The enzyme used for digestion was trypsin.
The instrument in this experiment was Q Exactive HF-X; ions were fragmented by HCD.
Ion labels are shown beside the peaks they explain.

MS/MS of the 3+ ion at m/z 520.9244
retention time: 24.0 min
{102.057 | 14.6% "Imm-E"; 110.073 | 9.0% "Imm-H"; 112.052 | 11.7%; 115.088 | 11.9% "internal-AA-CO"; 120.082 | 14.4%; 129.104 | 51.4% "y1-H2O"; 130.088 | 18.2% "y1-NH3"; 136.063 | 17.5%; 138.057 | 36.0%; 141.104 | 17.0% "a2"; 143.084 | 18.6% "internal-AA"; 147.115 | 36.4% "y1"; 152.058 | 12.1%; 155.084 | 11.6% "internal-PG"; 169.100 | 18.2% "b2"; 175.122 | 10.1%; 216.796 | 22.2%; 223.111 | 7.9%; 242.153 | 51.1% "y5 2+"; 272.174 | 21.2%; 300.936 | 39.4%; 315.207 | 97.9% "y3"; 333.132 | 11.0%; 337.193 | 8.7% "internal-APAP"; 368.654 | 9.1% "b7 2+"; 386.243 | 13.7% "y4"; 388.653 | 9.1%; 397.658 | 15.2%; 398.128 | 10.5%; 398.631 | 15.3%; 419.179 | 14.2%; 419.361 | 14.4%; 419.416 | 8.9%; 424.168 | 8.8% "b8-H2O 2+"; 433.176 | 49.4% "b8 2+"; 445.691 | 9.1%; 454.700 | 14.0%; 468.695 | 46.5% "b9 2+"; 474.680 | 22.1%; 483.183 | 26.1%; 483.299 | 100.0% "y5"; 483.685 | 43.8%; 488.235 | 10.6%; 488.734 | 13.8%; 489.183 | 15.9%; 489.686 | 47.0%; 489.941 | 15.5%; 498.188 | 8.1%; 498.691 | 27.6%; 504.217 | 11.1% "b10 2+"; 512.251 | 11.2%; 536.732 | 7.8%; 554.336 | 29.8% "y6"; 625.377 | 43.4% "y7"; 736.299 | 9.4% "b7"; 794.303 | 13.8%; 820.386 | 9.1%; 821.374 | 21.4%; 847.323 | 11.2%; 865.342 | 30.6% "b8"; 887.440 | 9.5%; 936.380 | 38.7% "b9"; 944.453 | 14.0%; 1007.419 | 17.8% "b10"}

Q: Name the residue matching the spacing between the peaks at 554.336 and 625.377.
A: The match is alanine (A): gap 71.041, residue mass 71.037.

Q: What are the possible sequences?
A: APGHEEDEAAAPAPAK (confidence 99%)

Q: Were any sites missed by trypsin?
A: Zero missed sites.

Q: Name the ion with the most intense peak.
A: m/z: 483.299 | Ion: y5 | Description: the last 5 residues (PAPAK), charge 1+

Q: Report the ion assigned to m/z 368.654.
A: m/z 368.654 is labelled b7 2+, which refers to the first 7 residues (APGHEED), charge 2+.